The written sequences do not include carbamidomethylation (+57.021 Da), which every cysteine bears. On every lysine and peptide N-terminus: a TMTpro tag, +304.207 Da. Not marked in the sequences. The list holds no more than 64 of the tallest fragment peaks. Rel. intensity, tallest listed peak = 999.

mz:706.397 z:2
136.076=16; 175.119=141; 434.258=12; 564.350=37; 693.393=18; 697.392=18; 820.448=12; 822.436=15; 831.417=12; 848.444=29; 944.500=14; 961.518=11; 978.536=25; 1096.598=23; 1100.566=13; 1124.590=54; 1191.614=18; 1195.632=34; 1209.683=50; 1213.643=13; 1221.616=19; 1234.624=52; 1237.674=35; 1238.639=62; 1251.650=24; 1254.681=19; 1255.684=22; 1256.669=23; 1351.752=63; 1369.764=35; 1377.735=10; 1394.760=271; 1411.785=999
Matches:
- EREELYIR, probability 99%
Theoretical neutral mass: 1410.7792 Da | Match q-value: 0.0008 | Order not fixed by the main ion series: L5-Y6
Matched peaks:
- prec, 1411.79
- y1, 175.12
- b6, 1124.59
- a7, 1209.68
- y4, 564.35
- b7, 1237.67
- b4, 848.44
- y7, 978.54
- a6, 1096.60
- prec-H2O++, 697.39
- y5, 693.39
- imm. Y, 136.08
- y6, 822.44
- b5-NH3, 944.50
- b1, 434.26
- b4-NH3, 831.42
- a4, 820.45

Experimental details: The sample was obtained from Python bivittatus. Experimental condition: material: heart ventricle tissue; mixed: pooled feeding timepoints (TMT multiplex). The digestion used trypsin. Data were collected on Q Exactive HF-X. Fragments with a clear isotope pattern were recalculated as singly charged ions.